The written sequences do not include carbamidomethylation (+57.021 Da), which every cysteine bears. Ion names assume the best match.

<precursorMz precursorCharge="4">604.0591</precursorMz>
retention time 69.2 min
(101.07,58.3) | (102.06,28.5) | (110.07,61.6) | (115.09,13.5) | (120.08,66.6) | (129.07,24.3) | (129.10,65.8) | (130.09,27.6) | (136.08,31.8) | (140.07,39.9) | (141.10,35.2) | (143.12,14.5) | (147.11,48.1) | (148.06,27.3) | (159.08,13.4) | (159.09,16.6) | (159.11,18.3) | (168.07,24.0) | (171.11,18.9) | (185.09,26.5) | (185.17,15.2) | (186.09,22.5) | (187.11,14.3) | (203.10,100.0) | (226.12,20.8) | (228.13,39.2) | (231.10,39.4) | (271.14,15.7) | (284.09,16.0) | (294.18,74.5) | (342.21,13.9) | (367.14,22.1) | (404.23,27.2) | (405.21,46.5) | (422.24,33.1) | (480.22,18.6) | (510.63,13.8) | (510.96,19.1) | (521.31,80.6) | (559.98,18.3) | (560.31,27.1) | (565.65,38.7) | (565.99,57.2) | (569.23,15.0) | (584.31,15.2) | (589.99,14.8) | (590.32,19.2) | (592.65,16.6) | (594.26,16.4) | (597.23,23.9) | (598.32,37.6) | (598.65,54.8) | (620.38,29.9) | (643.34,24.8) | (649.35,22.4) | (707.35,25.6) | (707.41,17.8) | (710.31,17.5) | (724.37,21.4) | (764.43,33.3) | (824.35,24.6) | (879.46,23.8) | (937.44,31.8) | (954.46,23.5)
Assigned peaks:
| m/z | ion |
|---|---|
| 147.11 | y1 |
| 294.18 | y2 |
| 422.24 | y3 |
| 521.31 | y4 |
| 620.38 | y5 |
| 707.41 | y6 |
| 764.43 | y7 |
| 879.46 | y8 |
| 231.10 | b2 |
| 824.35 | b7 |
| 707.35 | b20^3 |
| 129.10 | y1-H2O |
| 130.09 | y1-NH3 |
| 404.23 | y3-H2O |
| 405.21 | y3-NH3 |
| 203.10 | a2 |
| 228.13 | VAG internal |
| 367.14 | NDH internal |
| 480.22 | NDHI internal |
| 101.07 | imm. Q |
| 102.06 | imm. E |
| 110.07 | imm. H |
| 120.08 | imm. F |
Match: TENNDHINLKVAGQDGSVVQFK (0.45); alternatively TENNN(deam)HINLKVAGQDGSVVQFK (0.15); alternatively TENN(deam)NHINLKVAGQDGSVVQFK (0.10); alternatively TEN(deam)NNHINLKVAGQDGSVVQFK (0.10)
Neutral mass: 2412.207 Da

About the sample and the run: The analysed material came from Homo sapiens. Ni-NTA purification of 6His-SUMO2(T90K) conjugates from HEK293 cell lysates, Lys-C (optionally Glu-C) digestion, anti-diGly-lysine peptide immunoprecipitation, LC-MS/MS on Q Exactive. The method of fragmentation was HCD.